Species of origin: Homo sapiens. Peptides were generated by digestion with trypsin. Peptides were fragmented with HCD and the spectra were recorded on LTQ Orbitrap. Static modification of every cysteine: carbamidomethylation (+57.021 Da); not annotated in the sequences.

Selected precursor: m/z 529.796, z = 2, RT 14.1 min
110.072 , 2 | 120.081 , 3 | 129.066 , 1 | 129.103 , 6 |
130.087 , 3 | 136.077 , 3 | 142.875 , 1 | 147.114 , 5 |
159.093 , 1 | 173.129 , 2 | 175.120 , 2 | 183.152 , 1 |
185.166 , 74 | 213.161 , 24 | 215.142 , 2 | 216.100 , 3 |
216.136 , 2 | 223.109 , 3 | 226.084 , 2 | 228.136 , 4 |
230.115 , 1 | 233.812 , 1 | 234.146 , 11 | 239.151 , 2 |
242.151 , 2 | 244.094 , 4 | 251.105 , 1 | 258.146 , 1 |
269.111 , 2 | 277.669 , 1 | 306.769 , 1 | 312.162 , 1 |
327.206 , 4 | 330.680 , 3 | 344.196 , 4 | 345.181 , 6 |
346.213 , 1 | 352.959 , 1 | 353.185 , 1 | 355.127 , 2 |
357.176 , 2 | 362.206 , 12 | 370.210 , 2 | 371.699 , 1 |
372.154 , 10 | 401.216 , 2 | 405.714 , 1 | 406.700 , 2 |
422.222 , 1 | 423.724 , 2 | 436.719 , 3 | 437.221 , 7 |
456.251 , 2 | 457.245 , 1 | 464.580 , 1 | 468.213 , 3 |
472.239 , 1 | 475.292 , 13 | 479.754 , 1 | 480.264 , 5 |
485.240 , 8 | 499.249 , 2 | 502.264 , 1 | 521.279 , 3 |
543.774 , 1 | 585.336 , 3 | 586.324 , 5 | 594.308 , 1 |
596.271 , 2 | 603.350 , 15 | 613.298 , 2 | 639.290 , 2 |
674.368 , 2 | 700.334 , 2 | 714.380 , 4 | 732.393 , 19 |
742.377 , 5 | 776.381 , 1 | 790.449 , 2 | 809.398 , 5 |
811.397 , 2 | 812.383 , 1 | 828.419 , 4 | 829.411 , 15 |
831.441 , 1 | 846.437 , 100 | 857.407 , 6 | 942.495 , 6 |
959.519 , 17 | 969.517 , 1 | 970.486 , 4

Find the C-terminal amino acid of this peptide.
Lysine (K)

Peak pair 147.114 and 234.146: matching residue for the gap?
The match is serine (S): gap 87.032, residue mass 87.032.

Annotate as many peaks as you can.
y1 +K (147.11), y2 +S (234.15), y3 +Q (362.21), y4 +L (475.29), y5 +Q (603.35), y6 +E (732.39), y7 +N (846.44), y7 2+ (423.72), y8 +L (959.52), y8 2+ (480.26), b2 +VL (213.16), b3 +N (327.21), b4 +E (456.25), y1-H2O (129.10), y1-NH3 (130.09), y2-H2O (216.14), y3-H2O (344.20), y3-NH3 (345.18), y5-H2O (585.34), y5-NH3 (586.32), y6-H2O (714.38), y7-H2O (828.42), y7-NH3 (829.41), y8-NH3 (942.50), a2 (185.17), internal-QS (216.10), internal-NE-H2O (226.08), internal-LN (228.14), internal-QL (242.15), internal-NE (244.09), internal-LNE (357.18), internal-QLQ (370.21), internal-NEQ (372.15), internal-QLQS (457.25), internal-LNEQ (485.24)

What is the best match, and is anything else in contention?
#1 VLNEQLQSK (confident)

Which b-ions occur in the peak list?
b2, b3 and b4.

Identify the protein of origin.
5-azacytidine-induced protein 2 (AZI2, Q9H6S1), residues 123 to 131.

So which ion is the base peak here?
Ion y7 is the peak at m/z 846.437: the last 7 residues (NEQLQSK), charge 1+.

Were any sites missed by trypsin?
Zero.